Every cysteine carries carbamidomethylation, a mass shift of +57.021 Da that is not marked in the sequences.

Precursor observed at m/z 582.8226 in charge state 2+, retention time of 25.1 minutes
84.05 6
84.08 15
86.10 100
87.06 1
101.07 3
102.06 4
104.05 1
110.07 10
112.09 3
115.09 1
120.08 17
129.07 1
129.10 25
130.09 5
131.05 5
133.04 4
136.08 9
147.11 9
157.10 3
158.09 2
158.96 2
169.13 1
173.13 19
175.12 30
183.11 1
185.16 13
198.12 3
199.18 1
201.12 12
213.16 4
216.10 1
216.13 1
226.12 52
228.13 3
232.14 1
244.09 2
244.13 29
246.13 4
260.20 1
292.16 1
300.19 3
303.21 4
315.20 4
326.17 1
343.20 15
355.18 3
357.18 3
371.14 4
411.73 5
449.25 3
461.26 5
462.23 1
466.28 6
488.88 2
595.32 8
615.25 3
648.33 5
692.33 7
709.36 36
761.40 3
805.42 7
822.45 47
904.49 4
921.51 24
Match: [+43.0058]-SIVLNEYKR (confident, 99%)
Molecular formula: C51H85N15O16
Calculated mass: 1163.6299 Da
Precursor mass error: +0.7 ppm
Protein match: Polyribonucleotide nucleotidyltransferase 1, mitochondrial (PNPT1, Q8TCS8)
Location: 350-358
Taxon: Homo sapiens
Precursor neutral mass: 1163.631 Da
Stretches of unproven order: none
Ion assignments:
84.05 6 immonium E-H2O
84.08 15 immonium K-NH3
86.10 100 immonium L/I
87.06 1 immonium N
101.07 3 n/a
102.06 4 immonium E
104.05 1 n/a
110.07 10 n/a
112.09 3 immonium R-NH3
115.09 1 n/a
120.08 17 n/a
129.07 1 n/a
129.10 25 n/a
130.09 5 n/a
131.05 5 b1
133.04 4 n/a
136.08 9 immonium Y
147.11 9 n/a
157.10 3 n/a
158.09 2 y1-NH3
158.96 2 n/a
169.13 1 n/a
173.13 19 n/a
175.12 30 y1
183.11 1 n/a
185.16 13 internal IV-CO
198.12 3 n/a
199.18 1 n/a
201.12 12 n/a
213.16 4 internal IV
216.10 1 internal NE-CO
216.13 1 a2
226.12 52 b2-H2O
228.13 3 internal LN
232.14 1 n/a
244.09 2 internal NE
244.13 29 b2
246.13 4 n/a
260.20 1 n/a
292.16 1 internal YK
300.19 3 n/a
303.21 4 y2
315.20 4 a3
326.17 1 n/a
343.20 15 b3
355.18 3 y5++
357.18 3 internal LNE
371.14 4 n/a
411.73 5 y6++
449.25 3 y3-NH3
461.26 5 y7++
462.23 1 n/a
466.28 6 y3
488.88 2 n/a
595.32 8 y4
615.25 3 n/a
648.33 5 n/a
692.33 7 y5-NH3
709.36 36 y5
761.40 3 n/a
805.42 7 y6-NH3
822.45 47 y6
904.49 4 y7-NH3
921.51 24 y7

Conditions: The origin of the sample is Homo sapiens. Protein digestion was performed with trypsin. Fragmented using HCD.